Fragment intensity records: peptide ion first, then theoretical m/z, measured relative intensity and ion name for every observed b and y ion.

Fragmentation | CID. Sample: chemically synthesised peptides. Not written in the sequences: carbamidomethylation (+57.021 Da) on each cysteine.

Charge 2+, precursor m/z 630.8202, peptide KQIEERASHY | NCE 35
257.161	3	b2
317.159	1	y5++
319.140	8	y2
370.245	3	b3
406.172	3	y3
471.754	2	b8++
477.209	3	y4
499.287	3	b4
502.743	3	y8++
540.283	100	b9++
566.773	48	y9++
762.353	13	y6
784.431	3	b6
855.468	4	b7
891.396	18	y7
942.500	9	b8
1004.480	36	y8
1132.538	12	y9

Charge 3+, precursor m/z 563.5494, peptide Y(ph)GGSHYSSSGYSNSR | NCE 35
175.119	4	y1
232.117	2	y4++
262.151	54	y2
301.058	1	b2
313.648	4	y5++
342.159	4	y6++
358.080	2	b3
373.121	3	b6++
376.194	10	y3
385.675	5	y7++
416.637	5	b7++
429.191	3	y8++
445.112	3	b4
460.153	2	b8++
463.226	39	y4
472.707	2	y9++
503.669	7	b9++
532.180	27	b10++
554.239	100	y10++
582.171	3	b5
613.711	16	b11++
622.768	1	y11++
626.289	16	y5
657.227	7	b12++
666.284	3	y12++
683.311	13	y6
694.795	3	y13++
714.249	36	b13++
723.306	21	y14++
745.234	3	b6
757.765	3	b14++
770.343	5	y7
832.266	3	b7
857.375	3	y8
919.298	4	b8
1006.330	2	b9
1063.352	5	b10

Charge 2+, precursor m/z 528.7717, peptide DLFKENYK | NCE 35
229.118	21	b2
310.176	7	y2
341.182	3	y5++
376.187	6	b3
414.716	100	y6++
424.219	14	y3
471.258	98	y7++
504.282	2	b4
553.262	40	y4
633.324	8	b5
681.357	65	y5
747.367	7	b6
828.425	78	y6
910.430	12	b7

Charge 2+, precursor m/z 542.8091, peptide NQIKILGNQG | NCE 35
204.098	8	y2
243.109	30	b2
299.190	4	b5++
318.141	7	y3
356.193	31	b3
365.216	1	y7++
375.162	34	y4
384.242	1	b7++
421.758	3	y8++
441.264	7	b8++
484.288	8	b4
485.788	8	y9++
488.246	27	y5
505.293	100	b9++
597.372	15	b5
601.330	9	y6
710.456	80	b6
729.425	36	y7
767.477	17	b7
842.509	55	y8
881.520	15	b8

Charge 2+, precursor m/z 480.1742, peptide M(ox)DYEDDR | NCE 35
175.119	40	y1
263.070	36	b2
290.146	100	y2
349.143	7	y5++
405.173	60	y3
406.656	21	y6++
426.133	74	b3
534.215	88	y4
555.176	17	b4
670.202	60	b5
697.279	83	y5
785.229	55	b6
812.306	24	y6

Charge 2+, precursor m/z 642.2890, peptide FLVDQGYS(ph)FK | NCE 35
261.160	67	b2
294.181	11	y2
341.136	4	y5++
360.228	17	b3
405.165	4	y6++
461.180	26	y3
462.679	5	y7++
475.255	22	b4
512.213	15	y8++
568.755	7	y9++
603.314	19	b5
624.243	49	y4
660.335	2	b6
681.264	29	y5
809.323	6	y6
823.398	15	b7
924.350	69	y7
1023.418	100	y8
1136.502	5	y9
1137.465	3	b9

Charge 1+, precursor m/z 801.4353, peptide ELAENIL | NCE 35
443.214	2	b4
488.271	3	y4
557.257	12	b5
559.309	5	y5
670.341	100	b6
672.393	1	y6

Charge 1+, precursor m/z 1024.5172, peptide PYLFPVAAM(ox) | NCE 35
308.127	3	y3
374.207	10	b3
504.249	100	y5
521.276	22	b4
618.329	9	b5
651.317	34	y6
717.397	38	b6
764.401	8	y7
788.434	59	b7
859.471	82	b8
927.464	1	y8